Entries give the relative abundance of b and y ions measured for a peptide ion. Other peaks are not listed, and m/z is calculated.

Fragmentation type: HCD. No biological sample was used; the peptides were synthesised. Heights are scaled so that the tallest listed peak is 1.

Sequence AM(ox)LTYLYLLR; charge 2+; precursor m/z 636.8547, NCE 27
(175.119 : 0.060) y1
(219.080 : 0.640) b2
(288.203 : 0.060) y2
(332.164 : 0.170) b3
(401.287 : 0.080) y3
(433.212 : 0.110) b4
(564.350 : 0.220) y4
(601.336 : 0.050) y9++
(677.434 : 0.270) y5
(709.359 : 0.020) b6
(840.498 : 0.500) y6
(941.545 : 0.750) y7
(1054.630 : 1.000) y8

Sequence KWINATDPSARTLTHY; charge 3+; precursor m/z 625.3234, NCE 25
(182.081 : 0.050) y1
(315.182 : 0.025) b2
(319.140 : 0.050) y2
(523.275 : 1.000) y9++
(666.831 : 0.050) y12++
(723.852 : 0.075) y13++
(778.415 : 0.075) b14++
(780.394 : 0.200) y14++
(829.420 : 0.375) b7
(846.944 : 0.025) b15++
(873.434 : 0.150) y15++

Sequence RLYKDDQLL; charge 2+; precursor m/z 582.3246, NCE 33
(132.102 : 0.200) y1
(245.186 : 0.240) y2
(270.192 : 0.230) b2
(338.692 : 0.140) b5++
(396.206 : 0.640) b6++
(433.256 : 0.980) b3
(460.235 : 0.340) b7++
(516.777 : 0.470) b8++
(561.351 : 0.320) b4
(676.378 : 0.470) b5
(791.405 : 1.000) b6
(919.463 : 0.680) b7

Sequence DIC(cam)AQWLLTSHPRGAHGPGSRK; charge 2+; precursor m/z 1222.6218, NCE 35
(389.149 : 0.214) b3
(460.186 : 0.143) b4
(544.320 : 0.071) y5
(588.245 : 0.214) b5
(601.342 : 0.214) y6
(628.840 : 0.143) y12++
(672.356 : 0.071) y13++
(774.324 : 0.286) b6
(779.422 : 0.071) y15++
(835.964 : 0.071) y16++
(866.459 : 0.143) y9
(887.408 : 0.143) b7
(929.003 : 0.143) y17++
(993.032 : 0.071) y18++
(1101.540 : 0.214) b9
(1108.566 : 0.071) y20++
(1119.613 : 0.143) y11
(1149.569 : 0.428) b21++
(1165.108 : 1.000) y21++